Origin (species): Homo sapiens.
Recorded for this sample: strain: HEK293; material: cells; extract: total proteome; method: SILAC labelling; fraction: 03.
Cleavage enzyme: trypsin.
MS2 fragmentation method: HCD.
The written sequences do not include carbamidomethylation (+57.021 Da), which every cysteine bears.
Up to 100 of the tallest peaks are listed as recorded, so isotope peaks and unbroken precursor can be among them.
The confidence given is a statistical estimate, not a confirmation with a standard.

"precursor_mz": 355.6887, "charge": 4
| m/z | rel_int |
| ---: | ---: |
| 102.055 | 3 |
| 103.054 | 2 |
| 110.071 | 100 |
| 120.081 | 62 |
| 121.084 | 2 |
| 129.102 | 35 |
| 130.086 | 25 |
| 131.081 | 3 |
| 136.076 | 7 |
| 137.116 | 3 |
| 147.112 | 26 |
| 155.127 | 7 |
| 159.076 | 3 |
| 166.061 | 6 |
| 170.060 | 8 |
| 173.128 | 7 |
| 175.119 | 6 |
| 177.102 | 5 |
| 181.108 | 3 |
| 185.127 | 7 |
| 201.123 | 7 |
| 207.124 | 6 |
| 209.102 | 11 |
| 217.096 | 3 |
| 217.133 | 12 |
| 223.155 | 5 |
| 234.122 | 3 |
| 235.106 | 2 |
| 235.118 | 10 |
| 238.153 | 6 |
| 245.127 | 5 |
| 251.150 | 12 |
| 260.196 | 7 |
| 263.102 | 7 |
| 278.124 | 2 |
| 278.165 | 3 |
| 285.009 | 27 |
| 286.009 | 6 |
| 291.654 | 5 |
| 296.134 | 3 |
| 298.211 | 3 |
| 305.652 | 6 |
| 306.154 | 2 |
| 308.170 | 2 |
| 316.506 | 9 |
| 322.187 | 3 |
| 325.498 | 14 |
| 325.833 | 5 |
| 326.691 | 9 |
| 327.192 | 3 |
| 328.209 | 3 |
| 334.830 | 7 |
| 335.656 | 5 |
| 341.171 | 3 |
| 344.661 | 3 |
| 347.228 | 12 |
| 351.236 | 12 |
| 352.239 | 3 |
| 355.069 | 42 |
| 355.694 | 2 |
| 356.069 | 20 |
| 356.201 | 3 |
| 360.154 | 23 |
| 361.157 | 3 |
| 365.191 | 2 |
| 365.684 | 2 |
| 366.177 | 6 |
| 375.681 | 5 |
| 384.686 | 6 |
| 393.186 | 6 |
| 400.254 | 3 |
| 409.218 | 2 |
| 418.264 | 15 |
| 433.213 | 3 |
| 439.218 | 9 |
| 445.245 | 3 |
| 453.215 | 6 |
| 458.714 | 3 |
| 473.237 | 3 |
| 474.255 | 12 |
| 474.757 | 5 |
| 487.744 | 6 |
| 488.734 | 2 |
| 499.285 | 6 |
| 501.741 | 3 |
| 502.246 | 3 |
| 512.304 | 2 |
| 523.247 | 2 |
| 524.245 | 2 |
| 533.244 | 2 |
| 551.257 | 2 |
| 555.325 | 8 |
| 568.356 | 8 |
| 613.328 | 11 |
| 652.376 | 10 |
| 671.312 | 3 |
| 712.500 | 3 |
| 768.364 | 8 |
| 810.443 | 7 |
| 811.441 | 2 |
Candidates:
1. PFDLHASPHASIK [99%]
Mods: none
Formula: C65H98N18O18
Calculated mass: 1418.7306 Da
Share of listed intensity explained: 64%
Source protein: Protein FAM161A (FAM161A, Q3B820)
Taxon: Homo sapiens
Neutral mass: 1418.726 Da
Residues the ladder does not order: P1-F2
Labelled peaks: 110.071 (imm. H) | 120.081 (imm. F) | 121.084 (imm. F+i) | 129.102 (y1-H2O) | 130.086 (y1-NH3) | 131.081 (int. AS-CO) | 147.112 (y1) | 159.076 (int. AS) | 181.108 (int. HA-CO) | 201.123 (y4-NH3²⁺) | 207.124 (int. PH-CO) | 209.102 (int. HA) | 217.133 (a2) | 223.155 (int. LH-CO) | 235.106 (int. FD-CO) | 235.118 (int. PH) | 245.127 (b2) | 251.150 (int. LH) | 260.196 (y2) | 263.102 (int. FD) | 278.124 (int. HAS-H2O) | 278.165 (y5²⁺) | 296.134 (int. HAS) | 305.652 (b5²⁺) | 306.154 (int. PHA) | 316.506 (y9³⁺) | 322.187 (int. LHA) | 326.691 (y6²⁺) | 327.192 (y6²⁺+i) | 334.830 (b9³⁺) | 341.171 (b6²⁺) | 347.228 (y3) | 360.154 (b3) | 361.157 (b3+i) | 366.177 (int. DLH) | 375.681 (b7-H2O²⁺) | 384.686 (b7²⁺) | 393.186 (int. HASP) | 400.254 (y4-H2O) | 409.218 (int. LHAS) | 418.264 (y4) | 433.213 (b8²⁺) | 445.245 (a4) | 473.237 (b4) | 474.255 (y9²⁺) | 474.757 (y9²⁺+i) | 501.741 (b9²⁺) | 502.246 (b9²⁺+i) | 555.325 (y5) | 652.376 (y6) | 768.364 (b7) | 810.443 (y8) | 811.441 (y8+i)